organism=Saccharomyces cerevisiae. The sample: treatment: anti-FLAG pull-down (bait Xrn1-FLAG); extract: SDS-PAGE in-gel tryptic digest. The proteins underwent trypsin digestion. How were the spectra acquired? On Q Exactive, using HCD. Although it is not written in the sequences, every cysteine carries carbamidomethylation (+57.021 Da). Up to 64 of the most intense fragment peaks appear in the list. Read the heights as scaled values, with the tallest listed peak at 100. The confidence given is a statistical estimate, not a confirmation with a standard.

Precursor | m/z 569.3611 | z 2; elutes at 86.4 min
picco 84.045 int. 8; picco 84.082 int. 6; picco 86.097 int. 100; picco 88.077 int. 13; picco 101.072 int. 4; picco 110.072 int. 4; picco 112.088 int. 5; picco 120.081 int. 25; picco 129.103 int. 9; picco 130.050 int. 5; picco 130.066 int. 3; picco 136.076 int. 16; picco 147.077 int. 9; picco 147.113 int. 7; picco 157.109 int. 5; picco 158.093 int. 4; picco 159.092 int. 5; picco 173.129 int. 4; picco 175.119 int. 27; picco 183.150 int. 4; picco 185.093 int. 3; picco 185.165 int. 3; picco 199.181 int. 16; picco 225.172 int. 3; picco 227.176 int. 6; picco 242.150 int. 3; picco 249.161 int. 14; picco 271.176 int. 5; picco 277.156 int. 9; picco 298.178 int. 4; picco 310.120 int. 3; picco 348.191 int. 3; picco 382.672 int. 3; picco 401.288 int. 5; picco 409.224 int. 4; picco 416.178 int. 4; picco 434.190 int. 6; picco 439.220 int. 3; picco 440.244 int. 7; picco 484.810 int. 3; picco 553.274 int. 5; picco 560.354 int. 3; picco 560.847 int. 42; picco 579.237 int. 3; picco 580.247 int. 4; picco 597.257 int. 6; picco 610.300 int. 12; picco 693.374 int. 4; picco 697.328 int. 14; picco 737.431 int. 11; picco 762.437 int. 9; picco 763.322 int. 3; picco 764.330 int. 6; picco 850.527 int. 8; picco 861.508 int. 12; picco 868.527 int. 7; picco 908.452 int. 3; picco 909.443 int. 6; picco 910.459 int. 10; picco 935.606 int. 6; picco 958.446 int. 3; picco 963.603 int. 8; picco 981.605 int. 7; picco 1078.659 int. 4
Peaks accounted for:
mz,ion
86.097,imm(L/I)
560.847,precursor-NH3 2+
175.119,y1
737.431,b7
84.045,imm(E-H2O)
963.603,b9
868.527,y8
981.605,y9
935.606,a9
157.109,y1-H2O
401.288,y3
271.176,y2-NH3
112.088,imm(R-NH3)
158.093,y1-NH3
560.354,precursor-H2O 2+
Peptide: RLGPALEILR (very high)
Elemental formula: C51H92N16O13
Share of listed intensity explained: 43%
Backbone bonds with an ion: 4 of 9
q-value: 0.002
Organism: Saccharomyces cerevisiae
Precursor neutral mass: 1136.708 Da
Residues whose order the peaks leave open: G3-E7